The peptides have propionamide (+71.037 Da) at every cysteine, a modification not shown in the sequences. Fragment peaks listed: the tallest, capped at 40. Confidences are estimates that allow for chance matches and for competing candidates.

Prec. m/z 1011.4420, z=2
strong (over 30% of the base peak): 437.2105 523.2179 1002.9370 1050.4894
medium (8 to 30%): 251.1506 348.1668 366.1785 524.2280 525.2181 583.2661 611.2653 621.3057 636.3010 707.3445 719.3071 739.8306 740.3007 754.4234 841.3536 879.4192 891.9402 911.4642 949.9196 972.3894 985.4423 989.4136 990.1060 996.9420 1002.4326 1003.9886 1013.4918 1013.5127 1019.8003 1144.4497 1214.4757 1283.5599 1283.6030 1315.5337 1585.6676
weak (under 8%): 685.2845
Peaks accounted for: 523.2179: y4, 636.3010: y5, 707.3445: y6, 879.4192: y8, 1050.4894: y10, 1585.6676: y14, 251.1506: b2, 366.1785: b3, 437.2105: b4, 611.2653: b5, 740.3007: b6, 841.3536: b7, 972.3894: b8, 1214.4757: b11, 1315.5337: b12, 348.1668: b3-H2O, 685.2845: b13-NH3^2, 583.2661: a5, 1002.4326: precursor-H2O^2, 1002.9370: precursor-NH3^2
Top hit: HLDACETMGNATAICSDK
Est. probability: 0.99
Modifications: only the fixed ones
Elemental formula: C80H132N24O31S3
Monoisotopic mass: 2020.8652 Da
Matched intensity: 67%
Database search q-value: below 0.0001
Observed mass: 2020.869 Da

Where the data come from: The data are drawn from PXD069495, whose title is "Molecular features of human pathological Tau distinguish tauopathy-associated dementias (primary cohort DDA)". The origin of the sample is Homo sapiens. Recorded for this sample: material: cerebral cortex; clinical group: Alzheimer disease; extract: sarkosyl-insoluble fraction. The sample was digested using trypsin. The experiment used timsTOF Pro as its mass spectrometer.